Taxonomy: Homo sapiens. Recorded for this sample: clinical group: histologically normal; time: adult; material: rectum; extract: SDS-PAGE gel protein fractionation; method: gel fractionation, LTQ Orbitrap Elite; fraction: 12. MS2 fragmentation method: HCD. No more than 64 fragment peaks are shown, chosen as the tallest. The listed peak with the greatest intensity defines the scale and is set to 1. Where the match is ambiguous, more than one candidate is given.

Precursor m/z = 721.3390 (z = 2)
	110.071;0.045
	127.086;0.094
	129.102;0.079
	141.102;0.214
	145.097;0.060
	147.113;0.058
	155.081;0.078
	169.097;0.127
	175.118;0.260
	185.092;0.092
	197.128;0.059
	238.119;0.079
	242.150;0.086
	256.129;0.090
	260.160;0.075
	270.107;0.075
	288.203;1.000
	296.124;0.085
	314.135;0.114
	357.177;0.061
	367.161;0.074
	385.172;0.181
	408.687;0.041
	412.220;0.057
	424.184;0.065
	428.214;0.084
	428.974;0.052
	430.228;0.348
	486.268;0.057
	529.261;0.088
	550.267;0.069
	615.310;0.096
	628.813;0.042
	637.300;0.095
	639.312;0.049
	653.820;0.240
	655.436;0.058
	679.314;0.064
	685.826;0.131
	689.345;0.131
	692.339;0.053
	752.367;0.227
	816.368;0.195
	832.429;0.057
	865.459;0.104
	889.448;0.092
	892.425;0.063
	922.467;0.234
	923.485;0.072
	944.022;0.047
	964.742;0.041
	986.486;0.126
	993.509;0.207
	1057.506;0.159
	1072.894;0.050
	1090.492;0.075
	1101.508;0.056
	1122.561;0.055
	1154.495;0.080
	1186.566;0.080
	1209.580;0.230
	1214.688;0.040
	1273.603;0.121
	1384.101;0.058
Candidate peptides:
#1 APSEAGLHEM[Oxidation]DIR: 99%
Modifications: oxidation on M10 | Molecular formula: C59H96N18O22S | Explained intensity: 64% | Bond coverage: 10 of 12 | Species: Homo sapiens | Measured neutral mass: 1440.663 Da
Interpreted peaks: 110.07 [immonium H] | 141.10 [a2+] | 169.10 [b2+] | 175.12 [y1+] | 185.09 [int. PS] | 238.12 [b3-H2O+] | 242.15 [int. AGL] | 256.13 [b3+] | 288.20 [y2+] | 296.12 [int. PSE-H2O] | 314.14 [int. PSE] | 357.18 [a4+] | 367.16 [b4-H2O+] | 385.17 [b4+] | 408.69 [y6++] | 486.27 [y4-CH4SO+] | 529.26 [y9++] | 550.27 [y4+] | 615.31 [y5-CH4SO+] | 637.30 [y11++] | 679.31 [y5+] | 685.83 [y12++] | 689.35 [prec-CH4SO++] | 752.37 [y6-CH4SO+] | 816.37 [y6+] | 865.46 [y7-CH4SO+] | 892.43 [b9+] | 986.49 [y8+] | 993.51 [y9-CH4SO+] | 1057.51 [y9+] | 1122.56 [y10-CH4SO+] | 1154.50 [b11+] | 1186.57 [y10+] | 1273.60 [y11+]